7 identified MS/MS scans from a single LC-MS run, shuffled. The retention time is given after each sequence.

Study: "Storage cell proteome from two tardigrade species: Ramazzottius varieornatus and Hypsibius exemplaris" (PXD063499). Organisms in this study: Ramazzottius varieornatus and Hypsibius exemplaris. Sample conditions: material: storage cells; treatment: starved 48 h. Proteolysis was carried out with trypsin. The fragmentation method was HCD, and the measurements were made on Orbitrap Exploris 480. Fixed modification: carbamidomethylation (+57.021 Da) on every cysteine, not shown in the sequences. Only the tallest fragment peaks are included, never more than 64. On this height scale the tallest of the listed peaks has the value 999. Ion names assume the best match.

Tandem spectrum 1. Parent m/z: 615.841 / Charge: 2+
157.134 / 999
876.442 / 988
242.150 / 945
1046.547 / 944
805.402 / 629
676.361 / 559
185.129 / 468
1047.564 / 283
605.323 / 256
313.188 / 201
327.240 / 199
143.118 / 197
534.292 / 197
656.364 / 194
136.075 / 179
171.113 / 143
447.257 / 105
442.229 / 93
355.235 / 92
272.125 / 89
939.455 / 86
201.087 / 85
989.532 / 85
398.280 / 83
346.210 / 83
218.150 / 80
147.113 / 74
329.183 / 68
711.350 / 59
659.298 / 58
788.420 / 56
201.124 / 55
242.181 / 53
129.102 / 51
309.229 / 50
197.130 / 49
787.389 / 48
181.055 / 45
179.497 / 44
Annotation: y1 = 147.11, y2 = 218.15, y3 = 346.21, y4 = 447.26, y5 = 534.29, y6 = 605.32, y7 = 676.36, y8 = 805.40, y9 = 876.44, y10 = 989.53, y11 = 1046.55, b2 = 185.13, b3 = 242.15, b4 = 355.24, y1-H2O = 129.10, y2-NH3 = 201.12, y3-NH3 = 329.18, y8-H2O = 787.39, a2 = 157.13, a4 = 327.24, int. IG-CO = 143.12, int. IG = 171.11, int. AE = 201.09, int. AEA = 272.13
Interpretation: AIGLAEAASTQAK [0.99]
Retention time: 51.0 min

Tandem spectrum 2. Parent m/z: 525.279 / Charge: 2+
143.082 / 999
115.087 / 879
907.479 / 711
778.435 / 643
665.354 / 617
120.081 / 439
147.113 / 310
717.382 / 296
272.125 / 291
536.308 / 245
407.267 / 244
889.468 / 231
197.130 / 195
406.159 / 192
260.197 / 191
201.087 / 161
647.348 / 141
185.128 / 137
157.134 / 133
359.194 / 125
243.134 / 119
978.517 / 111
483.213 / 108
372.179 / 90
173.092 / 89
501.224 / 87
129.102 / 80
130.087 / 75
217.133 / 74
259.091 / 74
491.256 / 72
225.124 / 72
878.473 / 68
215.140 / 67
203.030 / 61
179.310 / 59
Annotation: y1 = 147.11, y2 = 260.20, y3 = 407.27, y4 = 536.31, y5 = 665.35, y6 = 778.44, y7 = 907.48, y8 = 978.52, b2 = 143.08, b3 = 272.13, y1-H2O = 129.10, y1-NH3 = 130.09, y7-H2O = 889.47, a2 = 115.09, int. AE-CO = 173.09, int. AE = 201.09, int. EI-CO = 215.14, int. EI-H2O = 225.12, int. EI = 243.13, int. EE = 259.09, int. EIE = 372.18, int. EEF = 406.16, imm. F = 120.08
Interpretation: AAEIEEFLK [0.99]
Retention time: 81.0 min

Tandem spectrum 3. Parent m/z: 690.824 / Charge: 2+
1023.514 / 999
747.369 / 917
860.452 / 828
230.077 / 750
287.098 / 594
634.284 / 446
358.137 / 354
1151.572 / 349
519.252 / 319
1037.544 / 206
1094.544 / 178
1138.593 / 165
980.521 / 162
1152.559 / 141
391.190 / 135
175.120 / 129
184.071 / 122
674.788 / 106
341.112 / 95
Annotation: y1 = 175.12, y3 = 391.19, y4 = 519.25, y7 = 860.45, y8 = 1023.51, y9 = 1094.54, y10 = 1151.57, b2 = 230.08, b3 = 287.10, b4 = 358.14, b6 = 634.28, b7 = 747.37, b4-NH3 = 341.11
Interpretation: NDGAYLLDQSER [0.99]
Retention time: 63.8 min

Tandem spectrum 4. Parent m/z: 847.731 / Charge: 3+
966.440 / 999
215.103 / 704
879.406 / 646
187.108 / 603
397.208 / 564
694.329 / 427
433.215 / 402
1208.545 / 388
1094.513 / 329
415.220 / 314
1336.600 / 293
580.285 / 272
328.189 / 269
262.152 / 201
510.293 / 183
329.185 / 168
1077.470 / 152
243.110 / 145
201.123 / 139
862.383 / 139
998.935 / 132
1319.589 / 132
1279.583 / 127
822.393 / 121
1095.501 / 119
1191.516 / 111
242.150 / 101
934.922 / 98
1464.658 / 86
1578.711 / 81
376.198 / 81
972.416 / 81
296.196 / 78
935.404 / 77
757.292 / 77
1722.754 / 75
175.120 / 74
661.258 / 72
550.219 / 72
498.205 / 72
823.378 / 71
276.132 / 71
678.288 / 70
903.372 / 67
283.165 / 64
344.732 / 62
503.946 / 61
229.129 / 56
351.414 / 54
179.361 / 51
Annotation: y1 = 175.12, y2 = 262.15, y3 = 376.20, y4 = 433.22, y5 = 580.29, y6 = 694.33, y7 = 822.39, y8 = 879.41, y9 = 966.44, y10 = 1094.51, y11 = 1208.55, y12 = 1279.58, y13 = 1336.60, y14 = 1464.66, y15 = 1578.71, y17 = 1722.75, b2 = 215.10, b3 = 328.19, b4 = 415.22, y8-NH3 = 862.38, y10-NH3 = 1077.47, y11-NH3 = 1191.52, y13-NH3 = 1319.59, y19-NH3²⁺ = 998.94, b4-H2O = 397.21, b5-H2O = 510.29, a2 = 187.11, int. IS = 201.12, int. LQ = 242.15, int. NQ = 243.11, int. SLQ = 329.19
Interpretation: DVISLQYGSNQGANQSGQNFGNSR [0.99]
Retention time: 78.4 min

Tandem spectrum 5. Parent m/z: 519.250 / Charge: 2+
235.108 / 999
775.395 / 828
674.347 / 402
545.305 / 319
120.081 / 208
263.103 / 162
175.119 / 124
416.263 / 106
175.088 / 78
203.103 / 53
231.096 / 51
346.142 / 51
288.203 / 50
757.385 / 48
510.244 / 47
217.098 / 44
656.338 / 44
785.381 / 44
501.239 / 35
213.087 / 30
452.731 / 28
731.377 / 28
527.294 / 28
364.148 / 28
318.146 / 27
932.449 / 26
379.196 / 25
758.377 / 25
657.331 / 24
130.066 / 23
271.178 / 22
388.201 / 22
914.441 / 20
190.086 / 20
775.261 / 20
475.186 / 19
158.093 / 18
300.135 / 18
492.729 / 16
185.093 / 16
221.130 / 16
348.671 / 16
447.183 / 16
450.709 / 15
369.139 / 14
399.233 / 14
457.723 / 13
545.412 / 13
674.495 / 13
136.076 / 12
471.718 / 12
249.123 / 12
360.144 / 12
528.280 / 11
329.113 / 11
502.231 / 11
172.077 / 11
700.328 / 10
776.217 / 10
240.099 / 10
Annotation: y1 = 175.12, y2 = 288.20, y3 = 416.26, y4 = 545.31, y5 = 674.35, y6 = 775.40, y6²⁺ = 388.20, b2 = 263.10, b3 = 364.15, y1-NH3 = 158.09, y2-NH3 = 271.18, y3-NH3 = 399.23, y4-H2O = 527.29, y4-NH3 = 528.28, y5-H2O = 656.34, y6-H2O = 757.39, y6-H2O²⁺ = 379.20, y7-H2O²⁺ = 452.73, b3-H2O = 346.14, b4-H2O = 475.19, a2 = 235.11, prec-H2O²⁺ = 510.24, int. TE-CO = 203.10, int. TE-H2O = 213.09, int. FT-CO = 221.13, int. TE = 231.10, int. FT = 249.12, imm. F = 120.08
Interpretation: DFTEEQLR [0.99]
Retention time: 57.8 min

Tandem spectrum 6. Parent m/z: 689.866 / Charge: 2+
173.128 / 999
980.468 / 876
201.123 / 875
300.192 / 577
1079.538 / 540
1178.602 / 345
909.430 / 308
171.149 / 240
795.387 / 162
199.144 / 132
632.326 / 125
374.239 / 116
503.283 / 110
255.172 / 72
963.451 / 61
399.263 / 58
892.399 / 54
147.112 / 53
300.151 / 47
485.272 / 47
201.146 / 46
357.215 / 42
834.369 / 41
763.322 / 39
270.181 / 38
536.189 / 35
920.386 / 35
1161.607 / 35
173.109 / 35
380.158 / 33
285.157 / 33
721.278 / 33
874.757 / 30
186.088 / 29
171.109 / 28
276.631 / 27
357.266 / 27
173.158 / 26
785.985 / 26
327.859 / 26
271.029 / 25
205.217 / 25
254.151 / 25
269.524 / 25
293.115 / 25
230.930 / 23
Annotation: y1 = 147.11, y3 = 374.24, y4 = 503.28, y5 = 632.33, y6 = 795.39, y7 = 909.43, y8 = 980.47, y9 = 1079.54, y10 = 1178.60, b2 = 201.12, b3 = 300.19, b4 = 399.26, y3-NH3 = 357.22, y4-H2O = 485.27, y7-NH3 = 892.40, a2 = 173.13, int. VV-CO = 171.15, int. AN = 186.09, int. VV = 199.14, int. VVA = 270.18, int. VAN = 285.16, int. YE = 293.12
Interpretation: SIVVANYEENIK [0.99]
Retention time: 67.1 min

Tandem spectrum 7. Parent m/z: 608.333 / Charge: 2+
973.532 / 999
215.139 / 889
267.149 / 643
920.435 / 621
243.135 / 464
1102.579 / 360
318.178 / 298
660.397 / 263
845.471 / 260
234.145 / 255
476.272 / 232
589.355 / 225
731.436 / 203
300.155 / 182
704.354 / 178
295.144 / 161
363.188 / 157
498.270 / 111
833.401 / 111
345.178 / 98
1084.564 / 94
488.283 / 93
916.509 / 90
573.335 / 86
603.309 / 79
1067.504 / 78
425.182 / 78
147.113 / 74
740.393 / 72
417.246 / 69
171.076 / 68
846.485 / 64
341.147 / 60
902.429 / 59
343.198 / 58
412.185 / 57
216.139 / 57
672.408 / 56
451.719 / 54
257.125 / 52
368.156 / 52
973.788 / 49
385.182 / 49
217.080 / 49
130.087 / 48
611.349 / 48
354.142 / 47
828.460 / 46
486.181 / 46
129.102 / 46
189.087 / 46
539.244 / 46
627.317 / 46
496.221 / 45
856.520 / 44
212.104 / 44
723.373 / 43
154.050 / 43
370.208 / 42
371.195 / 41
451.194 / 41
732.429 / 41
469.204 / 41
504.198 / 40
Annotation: y1 = 147.11, y2 = 234.15, y3 = 363.19, y4 = 476.27, y5 = 589.36, y6 = 660.40, y7 = 731.44, y8 = 845.47, y9 = 916.51, y10 = 973.53, y11 = 1102.58, b2 = 243.14, b3 = 300.16, b4 = 371.20, b7 = 627.32, b8 = 740.39, y1-H2O = 129.10, y1-NH3 = 130.09, y3-H2O = 345.18, y8-NH3 = 828.46, y11-H2O = 1084.56, b6-NH3 = 539.24, b8-NH3 = 723.37, a2 = 215.14, a4 = 343.20, int. ES-CO = 189.09, int. ES = 217.08, int. ANA = 257.13, int. NAAL = 370.21
Interpretation: IEGANAALLESK [0.99]
Looks chimeric with: FFSETDAVGGGK (2+), giving b2 = 295.14, y4 = 318.18, y5 = 417.25, y6 = 488.28, y7 = 603.31, y8 = 704.35, y9 = 833.40, y10 = 920.44, y11 = 1067.50
Retention time: 58.4 min